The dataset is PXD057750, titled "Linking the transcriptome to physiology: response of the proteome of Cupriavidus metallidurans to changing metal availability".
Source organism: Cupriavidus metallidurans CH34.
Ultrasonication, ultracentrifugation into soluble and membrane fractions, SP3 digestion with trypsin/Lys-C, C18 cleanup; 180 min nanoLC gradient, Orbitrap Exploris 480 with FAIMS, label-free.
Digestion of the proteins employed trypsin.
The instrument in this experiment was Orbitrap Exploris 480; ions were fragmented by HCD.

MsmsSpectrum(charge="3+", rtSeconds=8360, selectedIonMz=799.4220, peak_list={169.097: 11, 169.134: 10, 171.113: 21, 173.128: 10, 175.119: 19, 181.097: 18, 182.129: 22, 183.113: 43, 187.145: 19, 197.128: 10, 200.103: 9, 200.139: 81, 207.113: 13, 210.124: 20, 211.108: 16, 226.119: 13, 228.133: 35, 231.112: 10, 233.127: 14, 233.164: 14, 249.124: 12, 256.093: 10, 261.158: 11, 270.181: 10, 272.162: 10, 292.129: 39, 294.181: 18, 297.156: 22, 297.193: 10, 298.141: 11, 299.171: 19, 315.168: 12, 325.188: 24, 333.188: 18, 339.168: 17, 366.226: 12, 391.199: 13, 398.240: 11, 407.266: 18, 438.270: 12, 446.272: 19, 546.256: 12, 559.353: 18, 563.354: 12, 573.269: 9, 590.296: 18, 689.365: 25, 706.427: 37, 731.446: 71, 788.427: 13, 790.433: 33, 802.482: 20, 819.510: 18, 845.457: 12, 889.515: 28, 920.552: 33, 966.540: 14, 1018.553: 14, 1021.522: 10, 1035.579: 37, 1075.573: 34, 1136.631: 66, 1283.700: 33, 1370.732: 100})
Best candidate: YQVQAVVGIDTFGESAPAGVLFK 99%
Molecular formula: C111H170N26O33
Calculated monoisotopic mass: 2395.2424 Da
Matched intensity: 33%
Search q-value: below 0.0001
Protein: Transketolase (cbbT2, Q1LJ23)
Protein positions: 618-640
Precursor neutral mass: 2395.244 Da
Matched peaks:
ion	m/z
y7	731.446
b2	292.129
y11	1075.573
y9	889.515
b6	689.365
internal-PAGV	325.188
internal-APAG	297.156
y8	802.482
internal-VQA	299.171
y2	294.181
y3	407.266
b5	590.296
y10	1018.553
internal-PAG	226.119
b3	391.199
b7	788.427
b8	845.457
y5	563.354
y7²⁺	366.226
internal-PAGVL	438.270
internal-VQAV	398.240
internal-AVV	270.181
b5-NH3	573.269
Another precursor seems to contribute: QVSFTDTIFIIGTR (2+, m/z 799.43): y1 175.119, b2 228.133, b3 315.168, y3 333.188, y4 446.272, y5 559.353, y6 706.427, y7 819.510, y8 920.552, y9 1035.579, y10 1136.631, y11 1283.700, y12 1370.732